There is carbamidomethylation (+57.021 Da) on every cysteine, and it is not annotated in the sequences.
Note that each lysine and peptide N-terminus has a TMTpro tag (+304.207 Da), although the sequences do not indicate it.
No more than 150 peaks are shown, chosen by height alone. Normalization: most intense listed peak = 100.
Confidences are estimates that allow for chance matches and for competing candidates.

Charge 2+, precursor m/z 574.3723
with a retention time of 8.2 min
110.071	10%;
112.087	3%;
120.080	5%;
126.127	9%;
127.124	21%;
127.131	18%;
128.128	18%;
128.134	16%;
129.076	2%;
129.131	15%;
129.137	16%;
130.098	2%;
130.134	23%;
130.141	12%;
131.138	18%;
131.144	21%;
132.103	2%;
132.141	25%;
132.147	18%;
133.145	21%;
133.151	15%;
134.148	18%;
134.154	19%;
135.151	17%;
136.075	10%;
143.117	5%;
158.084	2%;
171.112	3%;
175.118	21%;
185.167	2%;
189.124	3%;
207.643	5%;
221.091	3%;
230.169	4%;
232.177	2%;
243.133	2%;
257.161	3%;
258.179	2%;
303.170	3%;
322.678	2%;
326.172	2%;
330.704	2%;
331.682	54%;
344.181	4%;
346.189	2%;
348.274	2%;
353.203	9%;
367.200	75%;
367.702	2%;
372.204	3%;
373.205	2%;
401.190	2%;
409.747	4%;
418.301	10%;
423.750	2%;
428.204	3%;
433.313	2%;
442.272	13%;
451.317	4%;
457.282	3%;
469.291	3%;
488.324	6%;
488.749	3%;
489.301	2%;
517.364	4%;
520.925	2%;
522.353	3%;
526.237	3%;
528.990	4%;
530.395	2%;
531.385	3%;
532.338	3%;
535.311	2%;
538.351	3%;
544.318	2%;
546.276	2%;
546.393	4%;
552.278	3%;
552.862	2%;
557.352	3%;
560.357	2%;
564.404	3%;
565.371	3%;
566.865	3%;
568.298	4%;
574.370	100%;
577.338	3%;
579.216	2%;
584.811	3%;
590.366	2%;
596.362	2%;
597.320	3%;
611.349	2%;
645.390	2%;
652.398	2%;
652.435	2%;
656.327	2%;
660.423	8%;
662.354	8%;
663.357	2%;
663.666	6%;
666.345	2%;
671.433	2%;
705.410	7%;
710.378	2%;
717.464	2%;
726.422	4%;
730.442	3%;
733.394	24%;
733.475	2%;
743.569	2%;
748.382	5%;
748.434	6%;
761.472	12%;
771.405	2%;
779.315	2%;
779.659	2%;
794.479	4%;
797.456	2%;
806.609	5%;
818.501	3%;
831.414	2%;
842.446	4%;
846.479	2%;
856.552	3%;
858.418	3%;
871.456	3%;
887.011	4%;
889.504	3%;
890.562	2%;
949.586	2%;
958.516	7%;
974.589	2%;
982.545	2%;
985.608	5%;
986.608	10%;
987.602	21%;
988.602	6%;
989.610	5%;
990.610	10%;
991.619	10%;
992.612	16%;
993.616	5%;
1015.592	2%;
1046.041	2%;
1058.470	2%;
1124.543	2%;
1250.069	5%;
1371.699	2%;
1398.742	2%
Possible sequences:
  LIETIVR (probable, 90%)
Modified residues: only the fixed ones
Molecular formula: C46[13C]7H95N11[15N]2O14
Calculated monoisotopic mass: 1146.7297 Da
Mass error: +0.3 ppm
Explained intensity: 46%
Bonds covered: 5 of 6
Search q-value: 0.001
From protein: RNA polymerase II-associated protein 1 (RPAP1, Q9BWH6)
Protein's organism: Homo sapiens
Residues the ladder does not order: I5-V6
Ion assignments: 175.118 y1, 488.324 y4, 730.442 y6, 418.301 b1, 531.385 b2, 660.423 b3, 761.472 b4, 257.161 y2-NH3, 856.552 b5-H2O, 733.475 a4, 565.371 parent-H2O^2, 574.370 parent^2, 112.087 immonium R-NH3, 126.127 reporter, 127.124 reporter, 127.131 reporter, 128.128 reporter, 128.134 reporter, 129.131 reporter, 129.137 reporter, 130.134 reporter, 130.141 reporter, 131.138 reporter, 131.144 reporter, 132.141 reporter, 132.147 reporter, 133.145 reporter, 133.151 reporter, 134.148 reporter, 134.154 reporter, 135.151 reporter

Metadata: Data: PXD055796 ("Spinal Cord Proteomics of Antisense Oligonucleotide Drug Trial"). Species of origin: Homo sapiens. Sample conditions: run type: fraction series; material: spinal cord tissue; extract: high-pH reversed-phase peptide fraction; fraction: 05. Digest: trypsin. Spectra were acquired by HCD fragmentation; the instrument was Orbitrap Astral.